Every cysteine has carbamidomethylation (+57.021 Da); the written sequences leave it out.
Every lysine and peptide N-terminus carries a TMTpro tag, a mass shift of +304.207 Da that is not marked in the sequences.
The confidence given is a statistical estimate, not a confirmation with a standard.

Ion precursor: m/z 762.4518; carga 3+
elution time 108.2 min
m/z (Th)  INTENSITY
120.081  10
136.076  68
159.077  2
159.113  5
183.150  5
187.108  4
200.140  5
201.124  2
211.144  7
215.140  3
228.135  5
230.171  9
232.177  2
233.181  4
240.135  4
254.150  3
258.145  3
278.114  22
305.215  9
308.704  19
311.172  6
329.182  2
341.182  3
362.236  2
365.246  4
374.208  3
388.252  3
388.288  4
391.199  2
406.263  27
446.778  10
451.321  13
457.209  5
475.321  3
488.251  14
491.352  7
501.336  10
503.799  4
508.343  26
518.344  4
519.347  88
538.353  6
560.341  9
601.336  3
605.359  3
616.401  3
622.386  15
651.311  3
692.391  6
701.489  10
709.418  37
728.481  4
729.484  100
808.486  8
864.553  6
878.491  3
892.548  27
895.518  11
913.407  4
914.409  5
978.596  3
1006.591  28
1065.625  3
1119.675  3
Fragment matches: y1 +K 451.32; y2 +G 508.34; y3 +N 622.39; y4 +S 709.42; y5 +V 808.49; y6 +S 895.52; y8 +GL 1065.63; b1 +T 406.26; b2 +I 519.35; b3 +P 616.40; b4 +L 729.48; b5 +Y 892.55; b6 +N 1006.59; b7 +L 1119.68; y3-NH3 605.36; y4-NH3 692.39; y6-NH3 878.49; b2-H2O 501.34; a2 491.35; a4 701.49; a5 864.55; a6 978.60; internal TG 159.08; internal SV-CO 159.11; internal IP-CO 183.15; internal SV 187.11; internal NL-CO 200.14; internal LS 201.12; internal IP 211.14; internal LT 215.14; internal NL 228.14; internal GLS-H2O 240.14; internal GLS 258.15; internal YN 278.11; internal NLT-H2O 311.17; internal NLT 329.18; internal PLY 374.21; internal LYN 391.20; internal PLYN 488.25; internal PLYNL 601.34; imm Y 136.08; tag ion 305.22
Call: TIPLYNLTGLSVSNGK
Probability: 99%
Next best: none close
Chemical formula: C91[13C]14H175N21[15N]4O30 | Error: +2.1 ppm | Intensity explained: 84% | Bond coverage: 14 of 15 | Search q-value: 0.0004 | From protein: Unconventional myosin-Id (Myo1d, Q63357) | Position in protein: 898-913 | Protein's organism: Rattus norvegicus | Stretches of unproven order: G9-L10

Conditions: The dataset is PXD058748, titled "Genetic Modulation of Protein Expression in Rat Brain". The sample was obtained from Rattus norvegicus. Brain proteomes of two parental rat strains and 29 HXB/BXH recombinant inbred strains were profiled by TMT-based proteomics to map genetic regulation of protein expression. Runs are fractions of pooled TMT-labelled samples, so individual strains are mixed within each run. Experimental condition: material: whole brain. Digestion protease: trypsin. MS instrument: Orbitrap Fusion | fragmentation: HCD.